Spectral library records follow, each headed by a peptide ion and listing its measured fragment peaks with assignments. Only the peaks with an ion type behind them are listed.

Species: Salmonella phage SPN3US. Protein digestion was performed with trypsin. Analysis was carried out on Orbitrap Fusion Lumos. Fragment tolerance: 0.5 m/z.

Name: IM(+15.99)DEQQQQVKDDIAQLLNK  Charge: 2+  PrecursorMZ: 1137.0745
129.13 58 y1-H2O
147.17 31 y1
261.13 100 y2 or b2
374.17 44 y3
376.16 24 b3
477.08 20 a4
487.28 43 y4
615.25 48 y5 or b5-H2O
686.37 60 y6
743.29 25 b6-H2O
761.33 20 b6
897.44 26 y8-NH3
1029.64 24 y9
1157.65 23 y10
Confidence in the match: near certain, 99%

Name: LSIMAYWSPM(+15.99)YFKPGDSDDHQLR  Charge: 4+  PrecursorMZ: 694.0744
110.08 14 H immonium
120.11 26 F immonium
136.03 77 Y immonium
157.08 19 y1-H2O
159.08 71 W immonium
173.14 50 a2
175.15 29 y1
183.03 20 b2-H2O
201.14 68 b2
277.12 23 y4++
296.16 65 b3-H2O
314.11 45 b3
334.71 28 y5++
416.28 21 y3
553.19 72 y4
570.29 45 y10++
608.00 82 y15+++
668.35 26 y5
707.93 21 y12++
789.43 37 y13++
870.36 33 y7
871.30 17 y7 isotope
911.58 70 y15++
955.04 74 y16++
1048.07 26 y17++
1139.43 100 y10
1140.35 25 y10 isotope
Confidence in the match: near certain, 99%

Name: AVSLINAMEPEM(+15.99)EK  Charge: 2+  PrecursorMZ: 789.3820
143.09 45 a2
147.20 16 y1
171.20 41 b2
240.15 64 b3-H2O
258.15 69 b3
343.26 21 a4
353.24 70 b4-H2O
371.21 39 b4
423.20 23 y3
456.27 10 a5
484.34 12 b5
552.30 11 y4
581.41 11 b6-NH3
649.31 100 y5
760.37 18 y6-H2O
778.39 19 y6
909.37 26 y7
980.47 16 y8
1094.39 30 y9
Confidence in the match: near certain, 99%

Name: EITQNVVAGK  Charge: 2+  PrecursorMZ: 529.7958
147.06 58 y1
204.19 38 y2
215.16 100 a2
225.11 12 b2-H2O
243.11 24 b2
257.14 12 y3-H2O
275.14 59 y3
326.17 25 b3-H2O
344.12 18 b3
374.19 37 y4
472.30 13 b4
473.27 28 y5
520.95 62 prec-H2O++
568.22 14 b5-H2O
569.22 23 b5-NH3
587.30 48 y6
698.29 24 y7-NH3
715.31 22 y7
816.39 65 y8
Confidence in the match: near certain, 99%

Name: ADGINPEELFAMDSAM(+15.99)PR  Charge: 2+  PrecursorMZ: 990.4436
159.07 16 a2
175.19 10 y1
187.10 29 b2
244.08 100 b3
255.11 18 y2-NH3
272.17 28 y2
329.20 78 a4
357.15 24 b4
419.23 9 y3
443.21 11 a5
453.19 19 b5-H2O
471.16 25 b5
490.23 9 y4
577.20 41 y5
680.24 7 b7-NH3
692.26 28 y6
746.25 7 y13-H2O++
755.27 14 y13++
812.32 22 y14++
823.28 39 y7
826.30 9 b8
877.29 13 y8-NH3
894.30 62 y8
981.63 12 prec-H2O++
1041.34 67 y9
1154.39 27 y10
1283.50 12 y11
Confidence in the match: near certain, 99%